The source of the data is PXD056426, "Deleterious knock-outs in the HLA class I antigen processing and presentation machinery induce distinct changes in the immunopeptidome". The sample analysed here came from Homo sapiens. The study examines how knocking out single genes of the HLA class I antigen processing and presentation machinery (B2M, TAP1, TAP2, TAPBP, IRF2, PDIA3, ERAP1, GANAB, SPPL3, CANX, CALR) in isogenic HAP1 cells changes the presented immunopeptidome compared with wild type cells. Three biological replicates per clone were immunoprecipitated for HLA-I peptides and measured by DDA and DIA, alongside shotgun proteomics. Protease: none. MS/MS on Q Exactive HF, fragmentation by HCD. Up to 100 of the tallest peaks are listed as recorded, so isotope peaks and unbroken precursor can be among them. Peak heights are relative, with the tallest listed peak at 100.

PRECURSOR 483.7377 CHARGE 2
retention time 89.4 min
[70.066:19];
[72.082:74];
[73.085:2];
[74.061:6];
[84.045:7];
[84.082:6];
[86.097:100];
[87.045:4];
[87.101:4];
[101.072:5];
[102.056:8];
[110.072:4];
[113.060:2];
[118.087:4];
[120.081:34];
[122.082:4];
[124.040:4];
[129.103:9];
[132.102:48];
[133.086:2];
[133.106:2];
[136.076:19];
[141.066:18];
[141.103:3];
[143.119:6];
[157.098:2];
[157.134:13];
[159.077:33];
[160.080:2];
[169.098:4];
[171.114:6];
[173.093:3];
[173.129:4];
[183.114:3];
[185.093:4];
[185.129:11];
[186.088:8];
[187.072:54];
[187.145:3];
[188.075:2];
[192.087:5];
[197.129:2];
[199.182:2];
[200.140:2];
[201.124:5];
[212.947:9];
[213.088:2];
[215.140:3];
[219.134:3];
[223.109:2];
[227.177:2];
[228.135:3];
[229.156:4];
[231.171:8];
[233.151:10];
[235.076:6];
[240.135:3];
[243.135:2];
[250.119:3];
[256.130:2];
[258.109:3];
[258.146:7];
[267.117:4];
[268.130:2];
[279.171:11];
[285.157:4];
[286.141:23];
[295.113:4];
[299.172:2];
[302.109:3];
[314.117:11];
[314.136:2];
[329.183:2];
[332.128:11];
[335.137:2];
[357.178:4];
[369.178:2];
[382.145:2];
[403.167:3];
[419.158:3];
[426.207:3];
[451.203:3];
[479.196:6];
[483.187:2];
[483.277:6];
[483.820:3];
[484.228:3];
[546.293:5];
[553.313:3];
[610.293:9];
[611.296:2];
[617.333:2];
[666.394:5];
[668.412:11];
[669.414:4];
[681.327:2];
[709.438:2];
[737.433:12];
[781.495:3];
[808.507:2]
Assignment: GEVAPSM[Oxidation]FL [confident]
Theoretical neutral mass: 965.4528 Da
Share of listed intensity explained: 66%
Cleavages seen: 6 of 8
Protein match: NPC intracellular cholesterol transporter 1 (NPC1, O15118)
Species: Homo sapiens
Order taken from the database: G1-E2, P5-S6
Explained peaks: 86.097 (imm(L/I)) | 72.082 (imm(V)) | 187.072 (b2) | 132.102 (y1) | 120.081 (imm(F)) | 159.077 (a2) | 286.141 (b3) | 70.066 (imm(P)) | 279.171 (y2) | 332.128 (int PSM[Oxidation]) | 314.117 (int PSM[Oxidation]-H2O) | 610.293 (y5) | 102.056 (imm(E)) | 258.146 (a3) | 84.045 (imm(E-H2O)) | 479.196 (int PSM[Oxidation]F) | 143.119 (int VA-CO) | 235.076 (int SM[Oxidation]) | 171.114 (int VA) | 546.293 (y5-CH4SO) | 87.101 (imm(L/I) iso1) | 295.113 (int M[Oxidation]F) | 357.178 (b4) | 185.093 (int PS) | 169.098 (int AP) | 267.117 (int M[Oxidation]F-CO) | 403.167 (int APSM[Oxidation]) | 141.103 (int AP-CO) | 426.207 (y3) | 133.106 (y1 iso1) | 73.085 (imm(V) iso1) | 157.098 (int PS-CO) | 188.075 (b2 iso1) | 382.145 (int SM[Oxidation]F) | 681.327 (y6) | 611.296 (y5 iso1) | 268.130 (b3-H2O) | 617.333 (y6-CH4SO) | 256.130 (int APS) | 160.080 (a2 iso1) | 329.183 (a4)